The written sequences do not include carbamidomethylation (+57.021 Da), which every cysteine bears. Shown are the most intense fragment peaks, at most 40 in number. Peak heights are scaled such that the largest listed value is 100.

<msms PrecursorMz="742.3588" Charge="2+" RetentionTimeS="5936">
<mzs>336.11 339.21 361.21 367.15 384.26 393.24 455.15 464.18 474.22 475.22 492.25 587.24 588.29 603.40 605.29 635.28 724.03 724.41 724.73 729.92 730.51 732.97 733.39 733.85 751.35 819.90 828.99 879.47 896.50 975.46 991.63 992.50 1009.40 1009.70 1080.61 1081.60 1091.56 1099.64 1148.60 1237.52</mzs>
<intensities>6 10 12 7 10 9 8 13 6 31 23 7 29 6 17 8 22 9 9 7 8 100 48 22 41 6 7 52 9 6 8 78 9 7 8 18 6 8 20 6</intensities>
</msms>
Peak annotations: 732.97 -> parent-18^2, 992.50 -> y8, 879.47 -> y7, 751.35 -> y6, 475.22 -> y4, 588.29 -> y5, 492.25 -> b5, 1148.60 -> y10, 605.29 -> b6, 464.18 -> a5, 361.21 -> y3, 393.24 -> b4, 896.50 -> b8, 1009.40 -> b9, 991.63 -> b9-18, 587.24 -> b6-18, 474.22 -> b5-18, 1091.56 -> y9, 336.11 -> b3, 975.46 -> y8-17
ID: DGYGVLQYINGER 0.99
Mods: none | Chemical formula: C65H98N18O22 | Precursor error: -4.9 ppm | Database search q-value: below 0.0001 | Protein match: Uncharacterized protein (AB1Y20_017240, A0AB34ICK9) | Location: 202-214

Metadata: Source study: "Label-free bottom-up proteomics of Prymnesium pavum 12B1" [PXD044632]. Source species: Prymnesium parvum. Experimental condition: strain: 12B1; material: lyophilized cell pellet; extract: tryptic peptides (urea/SDS lysate). Digestion was done with trypsin. Recorded with CID fragmentation (instrument: Orbitrap Fusion). Low-resolution MS/MS; allow 0.5 m/z on fragment masses.